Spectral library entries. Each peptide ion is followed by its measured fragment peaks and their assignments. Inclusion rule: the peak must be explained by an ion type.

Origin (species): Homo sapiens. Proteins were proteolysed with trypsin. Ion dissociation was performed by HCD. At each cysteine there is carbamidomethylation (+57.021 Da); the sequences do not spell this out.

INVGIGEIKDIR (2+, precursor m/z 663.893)
<pre>
1039.580,"64" (b(10))
1000.580,"27" (y(9))
943.562,"7" (y(8))
830.476,"36" (y(7))
812.458,"5" (y(7)-H2O)
773.454,"2" (y(6))
683.368,"2" (b(7))
644.410,"5" (y(5))
607.350,"16" (y(11)++)
550.330,"23" (y(10)++)
531.326,"3" (y(4))
500.794,"9" (y(9)++)
497.310,"5" (b(5))
480.285,"2" (b(5)-NH3)
469.315,"5" (a(5))
403.231,"2" (y(3))
384.225,"14" (b(4))
367.196,"2" (b(4)-NH3)
327.204,"7" (b(3))
288.204,"100" (y(2))
271.139,"1" (internal-NVG)
228.135,"30" (b(2))
214.119,"1" (internal-NV)
211.109,"4" (b(2)-NH3)
175.119,"2" (y(1))
</pre>
Confidence in the match: very high, 99%